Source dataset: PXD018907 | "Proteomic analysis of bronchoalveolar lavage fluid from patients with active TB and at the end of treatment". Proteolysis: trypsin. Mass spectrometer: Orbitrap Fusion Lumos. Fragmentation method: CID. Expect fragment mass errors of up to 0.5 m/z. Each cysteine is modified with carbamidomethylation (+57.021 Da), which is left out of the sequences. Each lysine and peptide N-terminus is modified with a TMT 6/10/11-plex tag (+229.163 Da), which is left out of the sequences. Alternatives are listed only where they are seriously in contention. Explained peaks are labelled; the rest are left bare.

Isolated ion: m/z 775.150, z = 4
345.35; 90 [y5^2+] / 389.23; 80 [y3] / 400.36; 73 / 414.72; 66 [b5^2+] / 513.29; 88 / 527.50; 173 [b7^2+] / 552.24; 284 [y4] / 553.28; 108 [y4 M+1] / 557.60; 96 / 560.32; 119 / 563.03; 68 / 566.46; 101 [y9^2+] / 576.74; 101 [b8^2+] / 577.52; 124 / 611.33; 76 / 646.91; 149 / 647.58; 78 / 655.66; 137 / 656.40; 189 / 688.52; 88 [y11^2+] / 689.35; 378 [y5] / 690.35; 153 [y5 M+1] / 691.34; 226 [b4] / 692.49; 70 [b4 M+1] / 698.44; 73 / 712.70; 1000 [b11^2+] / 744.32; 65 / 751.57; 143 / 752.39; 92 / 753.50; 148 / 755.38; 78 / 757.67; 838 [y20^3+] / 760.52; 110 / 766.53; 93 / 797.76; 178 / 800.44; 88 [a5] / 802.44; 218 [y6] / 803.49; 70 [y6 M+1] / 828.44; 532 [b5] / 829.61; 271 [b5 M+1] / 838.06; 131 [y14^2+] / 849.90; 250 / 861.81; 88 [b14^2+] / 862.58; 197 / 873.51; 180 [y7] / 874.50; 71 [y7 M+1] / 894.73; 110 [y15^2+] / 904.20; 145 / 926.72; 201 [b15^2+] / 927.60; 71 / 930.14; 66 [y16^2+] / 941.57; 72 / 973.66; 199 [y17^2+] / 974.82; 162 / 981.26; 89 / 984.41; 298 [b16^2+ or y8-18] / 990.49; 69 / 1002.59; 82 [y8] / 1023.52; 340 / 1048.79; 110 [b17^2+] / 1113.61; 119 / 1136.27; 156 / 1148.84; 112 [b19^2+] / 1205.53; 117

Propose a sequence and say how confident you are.
TFVNHPQVSALLGEEDEEALHYLTR
Match confidence: 0.99

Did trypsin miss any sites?
None were missed.

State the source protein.
Protein SET (SET, Q01105), residues 98 to 122.

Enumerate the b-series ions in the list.
b4, b5, b7, b8, b11, b14, b15, b17 and b19.

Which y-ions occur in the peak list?
y3, y4, y5, y6, y7, y8, y9, y11, y14, y15, y16, y17 and y20.